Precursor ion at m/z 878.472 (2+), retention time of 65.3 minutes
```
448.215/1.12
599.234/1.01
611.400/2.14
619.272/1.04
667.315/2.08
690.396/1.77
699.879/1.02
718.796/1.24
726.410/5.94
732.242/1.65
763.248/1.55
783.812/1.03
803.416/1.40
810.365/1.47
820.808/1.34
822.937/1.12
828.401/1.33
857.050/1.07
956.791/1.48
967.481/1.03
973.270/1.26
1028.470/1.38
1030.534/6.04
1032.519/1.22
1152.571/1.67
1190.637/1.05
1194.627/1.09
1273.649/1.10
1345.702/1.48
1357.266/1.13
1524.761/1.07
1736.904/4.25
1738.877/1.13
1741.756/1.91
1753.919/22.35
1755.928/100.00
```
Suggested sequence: IAGQLKDPGTPDQFLR 0.60
Peak assignments:
726.41	b7
1030.53	y9
1273.65	y11
1755.93	p

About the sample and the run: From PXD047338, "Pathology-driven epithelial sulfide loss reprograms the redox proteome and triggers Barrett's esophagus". organism=Homo sapiens. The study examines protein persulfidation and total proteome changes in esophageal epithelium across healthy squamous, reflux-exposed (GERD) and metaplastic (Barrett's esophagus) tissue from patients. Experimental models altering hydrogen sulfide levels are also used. Conditions of this sample: material: esophageal biopsy. Proteolytic enzyme: trypsin. MS instrument: timsTOF Pro 2.